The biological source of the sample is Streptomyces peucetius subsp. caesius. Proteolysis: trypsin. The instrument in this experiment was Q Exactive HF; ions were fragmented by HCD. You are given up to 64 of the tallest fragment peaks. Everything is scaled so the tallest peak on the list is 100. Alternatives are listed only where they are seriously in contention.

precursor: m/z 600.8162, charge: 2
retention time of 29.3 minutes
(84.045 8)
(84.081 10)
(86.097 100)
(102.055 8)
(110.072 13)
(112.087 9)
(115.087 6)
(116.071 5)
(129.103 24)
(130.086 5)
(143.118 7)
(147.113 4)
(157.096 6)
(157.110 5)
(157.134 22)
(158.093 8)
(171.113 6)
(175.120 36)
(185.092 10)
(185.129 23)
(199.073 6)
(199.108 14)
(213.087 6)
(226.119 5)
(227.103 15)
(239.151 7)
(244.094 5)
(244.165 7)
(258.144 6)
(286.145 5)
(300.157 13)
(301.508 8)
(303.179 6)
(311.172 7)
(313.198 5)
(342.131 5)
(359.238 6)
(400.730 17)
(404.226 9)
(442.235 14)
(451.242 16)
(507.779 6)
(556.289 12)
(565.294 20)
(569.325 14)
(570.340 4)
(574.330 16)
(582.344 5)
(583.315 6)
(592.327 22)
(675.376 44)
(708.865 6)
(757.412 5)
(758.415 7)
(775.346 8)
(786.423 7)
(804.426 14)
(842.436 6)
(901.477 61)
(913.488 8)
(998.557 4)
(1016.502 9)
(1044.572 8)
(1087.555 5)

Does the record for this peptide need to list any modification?
None.

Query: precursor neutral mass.
1199.618 Da, i.e. (m/z − 1.00728) × 2.

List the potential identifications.
  IADPETGLTQR (prob. 0.99)

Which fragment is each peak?
y1 at 175.120, y2 at 303.179, y3 at 404.226, y5 at 574.330, y6 at 675.376, y7 at 804.426, y8 at 901.477, y8^2 at 451.242, y9 at 1016.502, b2 at 185.129, b3 at 300.157, y1-18 at 157.110, y1-17 at 158.093, y8-18^2 at 442.235, a2 at 157.134, int GL-28 at 143.118, int GL at 171.113, int DP-28 at 185.092, int PE-28 at 199.108, int DP at 213.087, int PE at 227.103, int DPE at 342.131, imm. E-18 at 84.045, imm. L/I at 86.097, imm. E at 102.055, imm. R-17 at 112.087